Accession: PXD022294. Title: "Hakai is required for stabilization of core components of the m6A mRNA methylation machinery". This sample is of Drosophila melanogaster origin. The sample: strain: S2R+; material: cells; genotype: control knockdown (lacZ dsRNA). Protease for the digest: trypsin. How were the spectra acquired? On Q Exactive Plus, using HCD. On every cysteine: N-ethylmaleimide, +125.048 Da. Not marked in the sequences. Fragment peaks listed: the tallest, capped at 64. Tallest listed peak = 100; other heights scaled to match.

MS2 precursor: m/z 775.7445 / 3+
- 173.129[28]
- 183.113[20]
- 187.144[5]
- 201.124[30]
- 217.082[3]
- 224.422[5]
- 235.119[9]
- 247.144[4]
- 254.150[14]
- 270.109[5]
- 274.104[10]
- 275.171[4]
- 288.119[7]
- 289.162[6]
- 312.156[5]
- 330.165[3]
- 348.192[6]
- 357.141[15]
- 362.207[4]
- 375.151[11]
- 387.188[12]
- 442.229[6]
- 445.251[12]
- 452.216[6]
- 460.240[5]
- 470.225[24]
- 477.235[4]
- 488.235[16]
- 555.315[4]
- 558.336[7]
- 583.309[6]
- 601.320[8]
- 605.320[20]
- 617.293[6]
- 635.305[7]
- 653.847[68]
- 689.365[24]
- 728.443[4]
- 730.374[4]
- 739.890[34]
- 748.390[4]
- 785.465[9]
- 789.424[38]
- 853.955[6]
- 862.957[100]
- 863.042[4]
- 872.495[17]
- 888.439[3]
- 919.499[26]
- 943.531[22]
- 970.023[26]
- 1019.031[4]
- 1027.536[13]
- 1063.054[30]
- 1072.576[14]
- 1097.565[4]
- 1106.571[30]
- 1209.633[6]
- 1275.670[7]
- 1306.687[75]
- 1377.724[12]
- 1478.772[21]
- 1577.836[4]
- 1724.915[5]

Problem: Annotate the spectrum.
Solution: a2 at 173.13, b2-H2O at 183.11, b2 at 201.12, internal DT at 217.08, internal PH at 235.12, internal FV at 247.14, b3-H2O at 254.15, internal ADT-H2O at 270.11, internal SAD at 274.10, internal ADT at 288.12, y2 at 289.16, internal DTI-H2O at 312.16, internal DTI at 330.17, internal FVT at 348.19, internal TIF at 362.21, internal SADT at 375.15, b4 at 387.19, y4 at 445.25, a5 at 460.24, b5-H2O at 470.23, internal DTIF at 477.24, b5 at 488.24, y5 at 558.34, b6-H2O at 583.31, b6 at 601.32, y12^2 at 605.32, y13^2 at 653.85, y14^2 at 689.37, y7 at 728.44, b7-H2O at 730.37, y15^2 at 739.89, b7 at 748.39, y8 at 785.47, y16^2 at 789.42, y17-H2O^2 at 853.96, y17^2 at 862.96, y9 at 872.50, y18^2 at 919.50, y10 at 943.53, y19^2 at 970.02, b21^2 at 1019.03, y20^2 at 1027.54, y21^2 at 1063.05, y11 at 1072.58, y22-H2O^2 at 1097.57, y22^2 at 1106.57, y12 at 1209.63, y13 at 1306.69, y14 at 1377.72, y15 at 1478.77, y16 at 1577.84, y17 at 1724.92

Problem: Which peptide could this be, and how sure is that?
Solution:
  ISADTIFVTAPHEASGGIIGVNR	99%

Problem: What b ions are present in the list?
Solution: b2, b4, b5, b6, b7 and b21.

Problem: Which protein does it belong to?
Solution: Clathrin heavy chain (Chc, P29742), residues 298 to 320.

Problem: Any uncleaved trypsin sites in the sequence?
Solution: Missed sites: 0.

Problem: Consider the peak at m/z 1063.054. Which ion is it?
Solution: The ion y21^2 accounts for m/z 1063.054: the last 21 residues (ADTIFVTAPHEASGGIIGVNR), charge 2+.